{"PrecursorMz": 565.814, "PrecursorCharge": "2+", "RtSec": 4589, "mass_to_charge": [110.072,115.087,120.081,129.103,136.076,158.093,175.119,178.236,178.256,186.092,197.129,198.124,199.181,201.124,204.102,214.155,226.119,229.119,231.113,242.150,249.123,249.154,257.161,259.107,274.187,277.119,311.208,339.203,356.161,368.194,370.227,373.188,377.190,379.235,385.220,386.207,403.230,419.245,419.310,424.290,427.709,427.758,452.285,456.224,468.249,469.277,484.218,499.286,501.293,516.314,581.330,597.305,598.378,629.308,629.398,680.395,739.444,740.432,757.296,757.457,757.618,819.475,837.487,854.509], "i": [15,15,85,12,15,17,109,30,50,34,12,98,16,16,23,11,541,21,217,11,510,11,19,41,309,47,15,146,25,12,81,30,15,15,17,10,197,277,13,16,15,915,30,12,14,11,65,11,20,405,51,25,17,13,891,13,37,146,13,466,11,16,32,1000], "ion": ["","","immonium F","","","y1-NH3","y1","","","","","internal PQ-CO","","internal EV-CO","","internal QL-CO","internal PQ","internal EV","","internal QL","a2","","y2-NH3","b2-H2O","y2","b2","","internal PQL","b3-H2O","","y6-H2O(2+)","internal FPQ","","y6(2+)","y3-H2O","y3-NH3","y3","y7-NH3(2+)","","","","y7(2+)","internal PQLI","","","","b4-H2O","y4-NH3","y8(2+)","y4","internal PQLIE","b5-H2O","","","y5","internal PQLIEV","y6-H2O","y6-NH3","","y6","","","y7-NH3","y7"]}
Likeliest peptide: EFPQLIEVR (confidence 0.99)
Modifications: none
Calculated mass: 1129.6132 Da
Bond coverage: 8 of 8
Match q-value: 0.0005
Precursor neutral mass: 1129.613 Da

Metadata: The origin of the sample is Moorella thermoacetica ATCC 39073. Experimental condition: strain: ATCC 39073. Protein cleavage by trypsin. Fragmentation: HCD; instrument: Orbitrap Fusion Lumos.